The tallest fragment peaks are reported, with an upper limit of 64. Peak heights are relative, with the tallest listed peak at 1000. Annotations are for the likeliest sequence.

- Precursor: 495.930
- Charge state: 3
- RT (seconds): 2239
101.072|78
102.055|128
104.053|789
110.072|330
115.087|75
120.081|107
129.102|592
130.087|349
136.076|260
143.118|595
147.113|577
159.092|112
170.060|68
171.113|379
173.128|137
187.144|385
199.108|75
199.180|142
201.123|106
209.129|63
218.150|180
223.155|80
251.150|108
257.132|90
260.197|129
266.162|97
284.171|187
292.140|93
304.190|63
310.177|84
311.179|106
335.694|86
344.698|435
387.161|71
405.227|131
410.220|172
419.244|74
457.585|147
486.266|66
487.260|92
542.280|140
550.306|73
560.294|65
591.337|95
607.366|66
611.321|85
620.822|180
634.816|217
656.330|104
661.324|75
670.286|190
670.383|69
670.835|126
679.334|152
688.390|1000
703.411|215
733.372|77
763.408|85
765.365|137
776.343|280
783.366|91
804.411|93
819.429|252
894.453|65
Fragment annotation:
| m/z | ion |
|---|---|
| 147.113 | y1 |
| 218.150 | y2 |
| 703.411 | y6 |
| 550.306 | y10^2 |
| 419.244 | y11^3 |
| 457.585 | y12^3 |
| 387.161 | b3 |
| 670.286 | b6 |
| 783.366 | b7 |
| 634.816 | b11^2 |
| 129.102 | y1-H2O |
| 130.087 | y1-NH3 |
| 201.123 | y2-NH3 |
| 486.266 | y4-NH3 |
| 661.324 | b12-H2O^2 |
| 102.055 | imm(E) |
ID: DDRPEGLSLREAK, probability 90%
PTMs: none | Explained intensity: 27% | Backbone bonds with an ion: 7 of 12 | Source protein: Afamin (Afm, O89020) | Protein positions: 320-332 | Precursor neutral mass: 1484.768 Da | Residues the ladder does not order: P4-G6, S8-E11

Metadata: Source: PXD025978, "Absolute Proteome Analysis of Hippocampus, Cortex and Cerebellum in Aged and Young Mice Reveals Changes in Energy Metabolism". The sample analysed here came from Mus musculus. Conditions of this sample: strain: C57BL/10J; extract: SDS lysate, MED FASP LysC and trypsin digest. Enzymatic digestion was performed using trypsin. The instrument was Q Exactive HF, and the fragmentation method was HCD.